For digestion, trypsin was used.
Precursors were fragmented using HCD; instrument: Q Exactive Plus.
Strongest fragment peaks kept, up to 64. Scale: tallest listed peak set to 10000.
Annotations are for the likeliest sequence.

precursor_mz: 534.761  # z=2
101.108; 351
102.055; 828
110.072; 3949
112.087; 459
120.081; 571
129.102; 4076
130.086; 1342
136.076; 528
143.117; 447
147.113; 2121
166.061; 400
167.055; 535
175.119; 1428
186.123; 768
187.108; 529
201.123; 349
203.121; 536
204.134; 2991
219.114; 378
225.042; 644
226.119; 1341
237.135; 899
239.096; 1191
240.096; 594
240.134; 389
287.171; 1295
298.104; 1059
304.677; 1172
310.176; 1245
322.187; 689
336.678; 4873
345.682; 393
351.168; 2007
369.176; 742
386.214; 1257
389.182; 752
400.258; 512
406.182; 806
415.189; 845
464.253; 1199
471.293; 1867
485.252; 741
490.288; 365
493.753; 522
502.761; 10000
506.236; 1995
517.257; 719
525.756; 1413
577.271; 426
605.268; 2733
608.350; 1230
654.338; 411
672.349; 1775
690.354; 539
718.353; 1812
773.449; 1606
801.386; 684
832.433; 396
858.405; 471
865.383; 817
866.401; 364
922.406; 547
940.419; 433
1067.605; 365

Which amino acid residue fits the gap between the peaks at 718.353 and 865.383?
With a residue mass of 147.035, methionine (M) with oxidation matches the gap of 147.030.

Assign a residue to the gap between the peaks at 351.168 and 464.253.
The gap comes to 113.085. The residue that fits is leucine or isoleucine (L/I), residue mass 113.084.

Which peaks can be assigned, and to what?
imm(K) at 101.108 | imm(E) at 102.055 | imm(H) at 110.072 | y1-H2O at 129.102 | y1-NH3 at 130.086 | y1 at 147.113 | y2-H2O at 186.123 | y2-NH3 at 187.108 | y2 at 204.134 | y3-CH4SO at 287.171 | b3 at 298.104 | y6-CH4SO²⁺ at 304.677 | HAI internal at 322.187 | y6²⁺ at 336.678 | y3 at 351.168 | y7²⁺ at 386.214 | AIM[Oxidation]G internal at 389.182 | y4-CH4SO at 400.258 | y4 at 464.253 | y5-CH4SO at 471.293 | precursor-CH4SO²⁺ at 502.761 | precursor-H2O²⁺ at 525.756 | a6 at 577.271 | b6 at 605.268 | y6-CH4SO at 608.350 | y6 at 672.349 | a7 at 690.354 | b7 at 718.353 | b8-CH4SO at 801.386 | b9-CH4SO at 858.405 | b8 at 865.383 | b9 at 922.406

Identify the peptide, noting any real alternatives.
1. [Gln->pyro-Glu]-QGEVHAIM[Oxidation]GK (0.99)

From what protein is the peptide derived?
ABC transporter domain-containing protein (AXG93_638s1440, A0A176W6Z8), residues 136 to 145.

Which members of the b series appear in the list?
b3, b6, b7, b8 and b9.

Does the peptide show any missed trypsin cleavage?
None.